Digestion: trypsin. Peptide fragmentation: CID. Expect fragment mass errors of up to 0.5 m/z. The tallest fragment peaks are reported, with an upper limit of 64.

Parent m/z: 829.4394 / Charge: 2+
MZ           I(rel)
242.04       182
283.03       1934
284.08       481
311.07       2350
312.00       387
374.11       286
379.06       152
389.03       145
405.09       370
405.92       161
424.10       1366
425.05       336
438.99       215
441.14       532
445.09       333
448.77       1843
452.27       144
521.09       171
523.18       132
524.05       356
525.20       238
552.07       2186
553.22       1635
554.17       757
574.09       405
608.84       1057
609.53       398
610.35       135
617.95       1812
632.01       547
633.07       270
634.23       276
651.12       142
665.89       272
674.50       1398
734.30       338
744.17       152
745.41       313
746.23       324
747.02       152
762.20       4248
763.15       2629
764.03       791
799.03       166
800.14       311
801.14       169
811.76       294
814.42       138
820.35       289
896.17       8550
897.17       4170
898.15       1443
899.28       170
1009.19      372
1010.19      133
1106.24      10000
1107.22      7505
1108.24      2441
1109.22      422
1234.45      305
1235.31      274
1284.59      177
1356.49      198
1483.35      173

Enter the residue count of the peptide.
14 residues in total.

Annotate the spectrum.
374.11 (y3 +AQR), 445.09 (y4 +A), 574.09 (y5 +E), 896.17 (y8 +PPQ), 448.77 (y8 2+), 1009.19 (y9 +L), 1106.24 (y10 +P), 1234.45 (y11 +Q), 617.95 (y11 2+), 674.50 (y12 2+ +L), 311.07 (b2 +FY), 424.10 (b3 +L), 552.07 (b4 +Q), 762.20 (b6 +PL), 608.84 (y11-H2O 2+), 632.01 (b5-NH3), 745.41 (b6-NH3), 283.03 (a2), 524.05 (a4), 734.30 (a6), 820.35 (precursor-H2O 2+), 425.05 (b3 isotope), 633.07 (b5-NH3 isotope), 763.15 (b6 isotope), 897.17 (y8 isotope), 1010.19 (y9 isotope), 1107.22 (y10 isotope), 1235.31 (y11 isotope)

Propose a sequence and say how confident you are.
FYLQPLPPQEAAQR [99%]

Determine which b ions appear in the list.
b2, b3, b4 and b6.

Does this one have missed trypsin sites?
Missed cleavages: none.